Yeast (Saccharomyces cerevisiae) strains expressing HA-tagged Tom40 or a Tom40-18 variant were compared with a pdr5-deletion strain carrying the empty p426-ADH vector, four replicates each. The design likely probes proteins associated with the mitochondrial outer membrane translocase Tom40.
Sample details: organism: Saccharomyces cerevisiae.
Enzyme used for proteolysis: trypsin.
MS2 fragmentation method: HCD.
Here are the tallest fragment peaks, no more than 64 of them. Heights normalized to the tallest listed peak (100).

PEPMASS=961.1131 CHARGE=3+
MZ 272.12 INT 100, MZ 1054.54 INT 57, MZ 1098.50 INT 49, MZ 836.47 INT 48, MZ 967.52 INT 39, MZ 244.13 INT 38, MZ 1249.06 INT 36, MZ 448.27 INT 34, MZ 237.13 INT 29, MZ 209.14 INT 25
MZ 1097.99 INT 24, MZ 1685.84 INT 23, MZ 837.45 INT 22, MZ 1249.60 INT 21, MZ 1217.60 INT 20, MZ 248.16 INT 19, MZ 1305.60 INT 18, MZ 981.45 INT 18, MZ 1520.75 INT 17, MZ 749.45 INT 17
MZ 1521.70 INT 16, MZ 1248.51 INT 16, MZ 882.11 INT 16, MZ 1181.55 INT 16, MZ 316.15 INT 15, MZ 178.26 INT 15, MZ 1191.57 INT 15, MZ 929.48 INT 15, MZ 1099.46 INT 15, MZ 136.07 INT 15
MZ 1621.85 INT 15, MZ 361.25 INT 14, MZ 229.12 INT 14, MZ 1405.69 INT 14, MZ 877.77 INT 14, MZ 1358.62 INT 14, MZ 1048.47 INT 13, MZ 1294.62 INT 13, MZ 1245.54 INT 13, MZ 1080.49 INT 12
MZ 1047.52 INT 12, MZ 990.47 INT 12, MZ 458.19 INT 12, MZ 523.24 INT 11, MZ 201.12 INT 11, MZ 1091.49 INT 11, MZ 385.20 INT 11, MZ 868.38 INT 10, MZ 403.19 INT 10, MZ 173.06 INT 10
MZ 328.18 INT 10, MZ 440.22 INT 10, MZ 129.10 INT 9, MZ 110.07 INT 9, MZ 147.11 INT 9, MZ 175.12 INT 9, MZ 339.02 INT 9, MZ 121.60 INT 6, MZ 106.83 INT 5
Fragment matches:
  147.11 y1
  248.16 y2
  361.25 y3
  448.27 y4
  749.45 y7
  836.47 y8
  967.52 y9
  1054.54 y10
  1217.60 y11
  1405.69 y13
  990.47 y18++
  1098.50 y20++
  1249.06 y23++
  1305.60 y24++
  173.06 b2
  272.12 b3
  385.20 b4
  129.10 y1-H2O
  981.45 y18-H2O++
  244.13 a3
  201.12 internal VT
  229.12 internal LD
  136.07 imm(Y)
Best candidate: DGVLDSVTDQ(deam)DSKDSTYSMSSTLSLTK, moderate
Precursor neutral mass: 2880.317 Da